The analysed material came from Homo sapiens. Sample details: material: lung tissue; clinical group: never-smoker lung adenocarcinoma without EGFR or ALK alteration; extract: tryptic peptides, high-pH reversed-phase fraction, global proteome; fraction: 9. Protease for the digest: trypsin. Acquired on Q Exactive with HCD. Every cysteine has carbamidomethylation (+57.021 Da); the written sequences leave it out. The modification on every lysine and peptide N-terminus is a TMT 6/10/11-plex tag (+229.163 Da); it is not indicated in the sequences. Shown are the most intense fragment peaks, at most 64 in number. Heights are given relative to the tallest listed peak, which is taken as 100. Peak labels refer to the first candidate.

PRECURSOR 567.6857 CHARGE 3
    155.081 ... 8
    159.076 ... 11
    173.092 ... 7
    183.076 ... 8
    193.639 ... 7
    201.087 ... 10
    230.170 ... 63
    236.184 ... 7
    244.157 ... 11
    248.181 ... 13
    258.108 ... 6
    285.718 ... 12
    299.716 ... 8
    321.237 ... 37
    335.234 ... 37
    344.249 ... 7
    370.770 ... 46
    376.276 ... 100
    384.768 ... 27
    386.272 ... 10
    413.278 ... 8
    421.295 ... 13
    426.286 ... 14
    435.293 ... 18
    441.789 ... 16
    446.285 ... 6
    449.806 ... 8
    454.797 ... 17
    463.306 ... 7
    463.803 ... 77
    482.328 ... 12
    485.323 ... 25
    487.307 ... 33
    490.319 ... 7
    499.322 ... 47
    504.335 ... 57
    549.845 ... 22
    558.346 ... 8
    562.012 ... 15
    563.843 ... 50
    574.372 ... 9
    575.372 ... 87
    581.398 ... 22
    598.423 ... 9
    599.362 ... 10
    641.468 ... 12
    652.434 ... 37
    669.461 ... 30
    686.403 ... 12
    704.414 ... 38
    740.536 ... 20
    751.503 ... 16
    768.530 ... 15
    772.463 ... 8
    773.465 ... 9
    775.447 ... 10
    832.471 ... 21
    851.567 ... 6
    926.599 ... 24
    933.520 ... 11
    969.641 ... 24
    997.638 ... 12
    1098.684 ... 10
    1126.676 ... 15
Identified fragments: 159.076 [int TG], 173.092 [int AE-CO], 183.076 [int AE-H2O], 193.639 [b1^2], 201.087 [int AE], 230.170 [whole tag], 244.157 [y2-NH3^2], 258.108 [int GAE], 299.716 [b3^2], 335.234 [b4^2], 376.276 [y1], 384.768 [b5^2], 386.272 [b1], 426.286 [b6-H2O^2], 435.293 [b6^2], 454.797 [b7-H2O^2], 463.803 [b7^2], 482.328 [b2-NH3], 487.307 [y2-NH3], 490.319 [b8-H2O^2], 499.322 [b8^2], 504.335 [y2], 558.346 [y3-NH3], 562.012 [precursor-NH3^3], 563.843 [b9^2], 575.372 [y3], 581.398 [b3-NH3], 598.423 [b3], 599.362 [b10^2], 641.468 [a4], 652.434 [b4-NH3], 669.461 [b4], 686.403 [y4-H2O], 704.414 [y4], 740.536 [a5], 751.503 [b5-NH3], 768.530 [b5], 775.447 [y5], 832.471 [y6], 851.567 [b6-H2O], 926.599 [b7], 933.520 [y7], 969.641 [a8], 997.638 [b8], 1098.684 [a9], 1126.676 [b9]
Peptide matches:
1. RIVAVTGAEAQK (0.99)
Calculated monoisotopic mass: 1700.0350 Da; Precursor mass error: +0.1 ppm; Cleavages seen: 10 of 11; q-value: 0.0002; Source protein: Alanine--tRNA ligase, cytoplasmic (AARS1, P49588); Residues: 751-762; Measured neutral mass: 1700.035 Da; Order not shown by the fragments: I2-V3